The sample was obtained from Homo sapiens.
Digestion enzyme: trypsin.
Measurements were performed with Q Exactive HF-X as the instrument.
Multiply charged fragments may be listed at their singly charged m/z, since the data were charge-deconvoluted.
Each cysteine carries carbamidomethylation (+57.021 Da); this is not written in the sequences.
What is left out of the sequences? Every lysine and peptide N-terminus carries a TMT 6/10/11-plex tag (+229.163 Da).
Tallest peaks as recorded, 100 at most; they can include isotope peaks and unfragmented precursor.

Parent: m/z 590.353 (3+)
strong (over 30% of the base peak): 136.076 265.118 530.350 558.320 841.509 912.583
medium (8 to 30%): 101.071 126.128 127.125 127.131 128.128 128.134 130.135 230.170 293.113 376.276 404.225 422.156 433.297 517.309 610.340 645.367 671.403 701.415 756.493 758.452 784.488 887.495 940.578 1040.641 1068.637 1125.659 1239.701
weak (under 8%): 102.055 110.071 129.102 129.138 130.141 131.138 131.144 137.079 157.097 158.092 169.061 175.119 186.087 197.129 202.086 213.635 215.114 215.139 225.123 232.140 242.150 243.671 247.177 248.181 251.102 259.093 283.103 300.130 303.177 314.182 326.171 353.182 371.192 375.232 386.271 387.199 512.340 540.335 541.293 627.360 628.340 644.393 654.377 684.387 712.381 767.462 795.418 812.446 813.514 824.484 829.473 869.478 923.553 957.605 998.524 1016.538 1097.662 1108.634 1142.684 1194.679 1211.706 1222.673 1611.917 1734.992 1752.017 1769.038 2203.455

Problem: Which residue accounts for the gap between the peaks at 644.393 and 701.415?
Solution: Subtraction gives 57.022, which matches the residue mass of glycine (G) (57.021).

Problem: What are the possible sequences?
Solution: RGDIIGVQGNPGK, 99%

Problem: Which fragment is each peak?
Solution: y1 = 376.28; y2 = 433.30; y3 = 530.35; y4 = 644.39; y5 = 701.42; y6 = 829.47; b1 = 386.27; b3 = 558.32; b4 = 671.40; b5 = 784.49; b6 = 841.51; b7 = 940.58; b8 = 1068.64; b9 = 1125.66; b10 = 1239.70; y3-H2O = 512.34; y4-NH3 = 627.36; y5-NH3 = 684.39; y6-NH3 = 812.45; b2-NH3(2+) = 213.64; b3-NH3 = 541.29; b4-NH3 = 654.38; b5-NH3 = 767.46; b6-NH3 = 824.48; b7-NH3 = 923.55; b9-NH3 = 1108.63; b10-NH3 = 1222.67; a5 = 756.49; a6 = 813.51; a7 = 912.58; a8 = 1040.64; a9 = 1097.66; a10 = 1211.71; parent = 1769.04; internal GV-CO = 129.10; internal GV = 157.10; internal QG-CO = 158.09; internal QG = 186.09; internal QGN = 300.13; Imm-Q = 101.07; whole tag = 230.17; tag reporter = 126.13; tag reporter = 127.13; tag reporter = 127.13; tag reporter = 128.13; tag reporter = 128.13; tag reporter = 129.14; tag reporter = 130.14; tag reporter = 130.14; tag reporter = 131.14; tag reporter = 131.14

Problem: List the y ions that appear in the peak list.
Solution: y1, y2, y3, y4, y5 and y6.